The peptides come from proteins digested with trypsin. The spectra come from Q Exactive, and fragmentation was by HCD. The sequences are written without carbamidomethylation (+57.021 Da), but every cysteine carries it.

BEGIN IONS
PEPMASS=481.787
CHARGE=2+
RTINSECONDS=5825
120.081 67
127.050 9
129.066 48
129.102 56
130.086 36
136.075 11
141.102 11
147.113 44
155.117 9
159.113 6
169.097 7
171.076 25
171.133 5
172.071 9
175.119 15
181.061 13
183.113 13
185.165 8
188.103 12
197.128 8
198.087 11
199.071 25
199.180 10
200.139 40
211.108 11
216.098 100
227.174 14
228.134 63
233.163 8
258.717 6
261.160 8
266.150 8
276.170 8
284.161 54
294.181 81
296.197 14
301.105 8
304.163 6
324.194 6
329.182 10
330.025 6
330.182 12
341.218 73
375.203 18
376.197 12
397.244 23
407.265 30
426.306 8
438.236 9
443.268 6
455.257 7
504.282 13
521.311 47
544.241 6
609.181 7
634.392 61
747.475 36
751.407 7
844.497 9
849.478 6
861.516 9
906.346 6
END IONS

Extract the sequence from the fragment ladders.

The precursor sits at m/z 481.787 with charge 2+, so the neutral mass is 961.559 Da.

The y ions, taken from the C-terminus, build up from water plus a proton (19.018):
y1 147.113: +128.095 = K
y2 294.181: +147.068 = F
y3 407.265: +113.084 = L/I
y4 521.311: +114.046 = N
y5 634.392: +113.081 = L/I
y6 747.475: +113.083 = L/I
y7 861.516: +114.041 = N
Beyond the last y ion, up to the whole peptide (MH+): 101.05 = T

Start at 1.007 (a proton) and follow the b series from the N-terminus:
b2 216.098: +215.091 = a gap that fits N + T, or Q + S (order open)
b3 329.182: +113.084 = L/I

The matched peptide is TNLLNLFK, calculated mass 961.560 Da. Telling L from I takes more than these masses.

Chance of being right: 0.99
Assignments: 120.081 imm F, 129.102 y1-H2O+, 130.086 y1-NH3+, 147.113 y1+, 188.103 a2+, 198.087 b2-H2O+, 199.071 b2-NH3+, 199.180 int(LL-CO), 200.139 int(NL-CO), 216.098 b2+, 227.174 int(LL), 228.134 int(NL), 261.160 y4++, 276.170 y2-H2O+, 294.181 y2+, 329.182 b3+, 341.218 int(NLL), 375.203 int(NLF), 407.265 y3+, 504.282 y4-NH3+, 521.311 y4+, 634.392 y5+, 747.475 y6+, 844.497 y7-NH3+, 861.516 y7+